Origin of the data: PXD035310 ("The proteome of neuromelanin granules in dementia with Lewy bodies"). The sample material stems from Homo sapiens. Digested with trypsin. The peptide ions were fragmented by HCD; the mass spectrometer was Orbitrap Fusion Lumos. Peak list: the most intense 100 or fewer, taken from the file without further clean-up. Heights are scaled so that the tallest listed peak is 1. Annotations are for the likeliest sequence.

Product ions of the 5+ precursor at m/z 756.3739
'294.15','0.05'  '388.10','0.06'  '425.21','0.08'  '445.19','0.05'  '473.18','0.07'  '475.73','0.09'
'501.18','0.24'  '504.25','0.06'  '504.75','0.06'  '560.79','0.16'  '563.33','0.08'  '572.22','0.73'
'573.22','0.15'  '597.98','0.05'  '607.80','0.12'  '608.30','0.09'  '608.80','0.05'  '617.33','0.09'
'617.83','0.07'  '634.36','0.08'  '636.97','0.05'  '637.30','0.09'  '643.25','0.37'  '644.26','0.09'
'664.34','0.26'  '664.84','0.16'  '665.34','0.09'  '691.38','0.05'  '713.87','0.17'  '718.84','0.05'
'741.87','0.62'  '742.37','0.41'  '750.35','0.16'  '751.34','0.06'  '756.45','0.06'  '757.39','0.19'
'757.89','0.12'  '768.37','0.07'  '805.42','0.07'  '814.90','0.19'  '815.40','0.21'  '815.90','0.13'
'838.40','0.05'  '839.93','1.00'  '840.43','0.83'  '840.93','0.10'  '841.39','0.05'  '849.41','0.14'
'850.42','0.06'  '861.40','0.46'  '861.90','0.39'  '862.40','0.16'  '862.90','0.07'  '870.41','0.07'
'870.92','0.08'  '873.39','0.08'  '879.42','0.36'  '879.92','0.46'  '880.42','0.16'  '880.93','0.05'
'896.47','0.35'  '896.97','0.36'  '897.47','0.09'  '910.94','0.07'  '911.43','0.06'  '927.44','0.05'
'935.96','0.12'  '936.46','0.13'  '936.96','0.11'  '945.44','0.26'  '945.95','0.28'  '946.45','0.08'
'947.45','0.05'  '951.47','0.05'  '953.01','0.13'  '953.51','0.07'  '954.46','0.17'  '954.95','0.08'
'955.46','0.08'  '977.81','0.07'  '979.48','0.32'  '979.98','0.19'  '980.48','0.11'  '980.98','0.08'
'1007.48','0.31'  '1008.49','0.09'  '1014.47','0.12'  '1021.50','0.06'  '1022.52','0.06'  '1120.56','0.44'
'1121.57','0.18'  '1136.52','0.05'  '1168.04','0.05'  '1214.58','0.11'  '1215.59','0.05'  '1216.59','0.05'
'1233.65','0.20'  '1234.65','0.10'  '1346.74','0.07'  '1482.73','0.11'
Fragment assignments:
m/z 294.15: b2
m/z 425.21: b8++
m/z 445.19: internal-SIED
m/z 475.73: b9++
m/z 607.80: y11++
m/z 608.30: y11++ M+1
m/z 608.80: y11++ M+2
m/z 664.34: y12++
m/z 664.84: y12++ M+1
m/z 665.34: y12++ M+2
m/z 713.87: y13++
m/z 718.84: b14++
m/z 750.35: b7
m/z 751.34: b7 M+1
m/z 768.37: b15++
m/z 814.90: y15++
m/z 815.40: y15++ M+1
m/z 815.90: y15++ M+2
m/z 849.41: b8
m/z 850.42: b8 M+1
m/z 861.40: b17++
m/z 861.90: b17++ M+1
m/z 862.40: b17++ M+2
m/z 862.90: b17++ M+3
m/z 870.41: y7
m/z 879.42: y16++
m/z 879.92: y16++ M+1
m/z 880.42: y16++ M+2
m/z 880.93: y16++ M+3
m/z 910.94: b18++
m/z 911.43: b18++ M+1
m/z 927.44: y8
m/z 935.96: y17++
m/z 936.46: y17++ M+1
m/z 936.96: y17++ M+2
m/z 945.44: b19-H2O++
m/z 945.95: b19-H2O++ M+1
m/z 946.45: b19-H2O++ M+2
m/z 954.46: b19++
m/z 954.95: b19++ M+1
m/z 979.48: y18++
m/z 979.98: y18++ M+1
m/z 980.48: y18++ M+2
m/z 980.98: y18++ M+3
m/z 1014.47: y9
m/z 1021.50: b10
m/z 1136.52: b11
m/z 1214.58: y11
m/z 1215.59: y11 M+1
m/z 1216.59: y11 M+2
Best candidate: (cam)-HVGDLGNVTADKDGVADVSIEDSVISLSGDHC(cam)IIGR
Reliability: less likely, 30%
Other contenders: H(cam)VGDLGNVTADKDGVADVSIEDSVISLSGDHC(cam)IIGR - less likely, 30%
Localization is not certain.
Precursor neutral mass: 3776.833 Da